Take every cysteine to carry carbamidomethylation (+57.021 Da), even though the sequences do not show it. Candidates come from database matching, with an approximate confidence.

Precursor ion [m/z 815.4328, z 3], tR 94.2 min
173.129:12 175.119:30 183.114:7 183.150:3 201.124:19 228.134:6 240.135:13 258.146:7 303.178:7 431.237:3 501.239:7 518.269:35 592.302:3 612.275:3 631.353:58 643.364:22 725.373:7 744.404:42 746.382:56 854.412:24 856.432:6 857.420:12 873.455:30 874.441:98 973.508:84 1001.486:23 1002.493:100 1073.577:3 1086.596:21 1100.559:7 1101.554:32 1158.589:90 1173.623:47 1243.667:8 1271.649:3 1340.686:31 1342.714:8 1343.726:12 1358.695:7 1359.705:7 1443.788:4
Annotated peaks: 175.119 -> y_1, 201.124 -> b_3²⁺, 228.134 -> int VQ, 240.135 -> int GIS-H2O, 258.146 -> int GIS, 303.178 -> y_2, 431.237 -> y_3, 501.239 -> y_4-NH3, 518.269 -> y_4, 631.353 -> y_5, 643.364 -> b_5, 744.404 -> b_6, 746.382 -> y_6, 856.432 -> b_7-NH3, 857.420 -> y_7-NH3, 873.455 -> b_7, 874.441 -> y_7, 973.508 -> y_8, 1002.493 -> b_8, 1086.596 -> y_9, 1101.554 -> b_9, 1158.589 -> b_10, 1173.623 -> y_10, 1243.667 -> a_11, 1271.649 -> b_11, 1340.686 -> b_12-H2O, 1343.726 -> y_12, 1358.695 -> b_12, 1359.705 -> b_12 13C
Possible sequences: {"RLMLETEEVGISIVQDLSQQR": "secure"}
Modifications: none
Molecular formula: C103H178N30O36S
Monoisotopic mass: 2443.2741 Da
Explained intensity: 90%
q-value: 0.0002
Neutral mass: 2443.277 Da
Stretches of unproven order: R1-M3, L4-E5

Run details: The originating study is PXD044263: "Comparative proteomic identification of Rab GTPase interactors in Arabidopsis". Organism: Arabidopsis thaliana. Sample details: strain: Col-0; material: roots; treatment: naphthyl acetic acid; dose: 5 µM; time: 3 days after treatment (17 days growth); medium: 0.3x Murashige and Skoog, 1% sucrose, liquid; extract: anti-GFP co-immunoprecipitation of crosslinked microsomes. The digestion used trypsin. Data acquired on Q Exactive.